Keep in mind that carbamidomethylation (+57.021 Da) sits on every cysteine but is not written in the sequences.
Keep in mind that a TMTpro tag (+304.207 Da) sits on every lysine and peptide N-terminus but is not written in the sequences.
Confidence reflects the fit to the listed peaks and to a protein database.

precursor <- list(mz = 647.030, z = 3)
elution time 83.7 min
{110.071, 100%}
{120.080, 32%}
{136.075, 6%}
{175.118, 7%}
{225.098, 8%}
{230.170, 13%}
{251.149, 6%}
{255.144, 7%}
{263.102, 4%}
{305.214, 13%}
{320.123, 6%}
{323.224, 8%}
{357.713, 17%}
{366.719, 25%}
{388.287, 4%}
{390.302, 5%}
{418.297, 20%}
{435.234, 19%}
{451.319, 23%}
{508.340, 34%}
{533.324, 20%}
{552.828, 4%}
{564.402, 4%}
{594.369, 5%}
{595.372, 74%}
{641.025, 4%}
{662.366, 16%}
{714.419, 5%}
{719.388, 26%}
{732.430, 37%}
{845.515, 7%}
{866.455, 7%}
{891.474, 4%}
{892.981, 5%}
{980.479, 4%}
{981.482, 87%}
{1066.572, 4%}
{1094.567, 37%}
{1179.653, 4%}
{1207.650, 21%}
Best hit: IN[+0.9840]EGFDLLHSGK
Posterior probability: 99%
Alternatives: none in contention
Modified residues: deamidation on N2; Formula: C75[13C]14H141N17[15N]4O26; Matched intensity: 88%; Neutral mass: 1938.068 Da; Order not fixed by the main ion series: none
Labelled peaks: 451.319 [y1]; 508.340 [y2]; 595.372 [y3]; 732.430 [y4]; 366.719 [y4(2+)]; 845.515 [y5]; 418.297 [b1]; 533.324 [b2]; 662.366 [b3]; 719.388 [b4]; 866.455 [b5]; 981.482 [b6]; 1094.567 [b7]; 1207.650 [b8]; 714.419 [y4-H2O]; 357.713 [y4-H2O(2+)]; 390.302 [a1]; 1066.572 [a7]; 1179.653 [a8]; 641.025 [p-H2O(3+)]; 225.098 [int HS]; 251.149 [int LH]; 263.102 [int FD]; 320.123 [int GFD]; 110.071 [Imm-H]; 120.080 [Imm-F]; 305.214 [tag ion]

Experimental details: Source species: Homo sapiens. The digesting enzyme was trypsin. Fragmentation: HCD; instrument: Orbitrap Exploris 480.